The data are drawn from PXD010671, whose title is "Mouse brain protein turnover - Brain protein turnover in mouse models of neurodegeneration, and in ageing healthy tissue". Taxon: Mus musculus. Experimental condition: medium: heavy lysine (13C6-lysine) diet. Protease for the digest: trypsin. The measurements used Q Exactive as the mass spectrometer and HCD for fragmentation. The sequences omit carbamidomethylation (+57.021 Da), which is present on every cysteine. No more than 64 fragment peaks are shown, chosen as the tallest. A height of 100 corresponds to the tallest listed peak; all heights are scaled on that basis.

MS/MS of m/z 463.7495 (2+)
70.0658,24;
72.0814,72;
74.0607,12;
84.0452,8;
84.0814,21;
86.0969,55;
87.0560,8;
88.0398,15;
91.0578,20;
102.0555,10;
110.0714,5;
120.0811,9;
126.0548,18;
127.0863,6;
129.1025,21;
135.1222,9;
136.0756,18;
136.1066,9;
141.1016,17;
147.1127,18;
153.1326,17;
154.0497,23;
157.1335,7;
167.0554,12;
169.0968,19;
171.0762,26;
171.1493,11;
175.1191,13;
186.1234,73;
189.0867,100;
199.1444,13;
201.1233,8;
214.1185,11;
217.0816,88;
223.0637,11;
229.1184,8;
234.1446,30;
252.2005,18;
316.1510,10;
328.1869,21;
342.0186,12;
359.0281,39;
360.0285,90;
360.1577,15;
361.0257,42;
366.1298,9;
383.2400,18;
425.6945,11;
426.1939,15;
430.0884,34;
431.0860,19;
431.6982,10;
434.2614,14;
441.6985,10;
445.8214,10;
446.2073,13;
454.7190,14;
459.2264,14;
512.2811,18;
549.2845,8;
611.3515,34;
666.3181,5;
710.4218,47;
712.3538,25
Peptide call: SEVVEMVK(+6)
How sure: very strong
Mods: a heavy SILAC label on K8
Molecular formula: C33[13C]6H69N9O14S
Explained intensity: 36%
Bonds covered: 6 of 7
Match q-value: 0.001
Source protein: Phospholipid-transporting ATPase IA (Atp8a1, P70704)
Neutral mass: 925.484 Da
Matched peaks:
  72.0814 imm(V)
  84.0452 imm(E-H2O)
  102.0555 imm(E)
  135.1222 y1-H2O
  136.1066 y1-NH3
  153.1326 y1
  189.0867 a2
  217.0816 b2
  252.2005 y2
  316.1510 b3
  328.1869 int EVV
  360.1577 int VEM
  383.2400 y3
  459.2264 int VVEM
  512.2811 y4
  611.3515 y5
  710.4218 y6